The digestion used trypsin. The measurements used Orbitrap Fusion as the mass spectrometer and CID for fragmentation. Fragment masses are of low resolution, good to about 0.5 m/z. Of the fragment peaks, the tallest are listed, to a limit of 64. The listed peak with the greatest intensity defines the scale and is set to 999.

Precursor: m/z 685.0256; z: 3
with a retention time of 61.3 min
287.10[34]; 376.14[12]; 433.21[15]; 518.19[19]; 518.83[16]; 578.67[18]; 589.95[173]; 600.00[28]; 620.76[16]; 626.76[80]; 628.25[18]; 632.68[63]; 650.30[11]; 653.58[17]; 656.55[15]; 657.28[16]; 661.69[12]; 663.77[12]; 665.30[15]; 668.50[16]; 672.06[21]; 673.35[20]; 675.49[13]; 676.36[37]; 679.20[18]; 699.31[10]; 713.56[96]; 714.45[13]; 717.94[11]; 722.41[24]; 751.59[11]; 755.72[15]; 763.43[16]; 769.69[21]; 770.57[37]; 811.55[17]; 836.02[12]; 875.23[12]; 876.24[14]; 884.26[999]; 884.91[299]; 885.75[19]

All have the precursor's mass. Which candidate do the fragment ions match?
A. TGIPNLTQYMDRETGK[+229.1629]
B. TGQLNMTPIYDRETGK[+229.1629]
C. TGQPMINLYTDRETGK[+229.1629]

TGQPMINLYTDRETGK[+229.1629], option C. Matched fragment ions of the b and y series: 4 for A, 6 for B and 11 for C.

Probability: 99%
Ions assigned: 287.10 [b(3)], 589.95 [y(13)+++], 600.00 [y(8)++], 626.76 [y(14)-H2O+++ or y(14)-NH3+++], 632.68 [y(14)+++], 713.56 [y(10)++], 884.26 [y(13)++]